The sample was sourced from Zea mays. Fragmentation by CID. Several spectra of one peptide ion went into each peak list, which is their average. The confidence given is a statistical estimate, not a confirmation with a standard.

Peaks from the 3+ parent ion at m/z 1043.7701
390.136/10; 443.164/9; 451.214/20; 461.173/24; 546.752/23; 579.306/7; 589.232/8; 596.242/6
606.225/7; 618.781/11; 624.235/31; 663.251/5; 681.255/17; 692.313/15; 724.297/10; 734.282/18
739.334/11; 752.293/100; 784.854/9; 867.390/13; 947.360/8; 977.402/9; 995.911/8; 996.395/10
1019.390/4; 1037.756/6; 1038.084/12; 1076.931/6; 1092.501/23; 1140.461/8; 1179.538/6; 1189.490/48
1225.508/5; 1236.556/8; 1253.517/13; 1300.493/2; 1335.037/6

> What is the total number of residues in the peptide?
The peptide is 28 residues long.

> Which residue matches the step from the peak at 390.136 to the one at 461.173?
Gap: 71.037 | Match: alanine (A) | Residue mass: 71.037

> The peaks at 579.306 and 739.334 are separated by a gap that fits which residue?
Here the gap is 160.028, a match for cysteine (C) with carbamidomethylation with its residue mass of 160.031.

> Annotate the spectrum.
b8: 752.293
y20^2: 1189.490
b6: 624.235
b5: 461.173
y9: 1092.501
y9^2: 546.752
y4: 451.214
b8-H2O: 734.282
b7: 681.255
y12^2: 692.313
y22^2: 1253.517
y7: 867.390
prec-NH3^3: 1038.084
y6: 739.334
y11^2: 618.781
a8: 724.297
b4: 390.136
y14^2: 784.854
b10: 977.402
b5-H2O: 443.164
y11: 1236.556
b11: 1140.461
b6-H2O: 606.225
y5: 579.306
y23^2: 1335.037
a6: 596.242
y18^2: 1076.931
prec-H2O^3: 1037.756
y10: 1179.538
b7-H2O: 663.251
b12: 1300.493

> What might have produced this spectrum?
SAC[Carbamidomethyl]AAYGAPQYC[Carbamidomethyl]C[Carbamidomethyl]TGQFGSPQQC[Carbamidomethyl]KPTAY
ID confidence: very high, 99%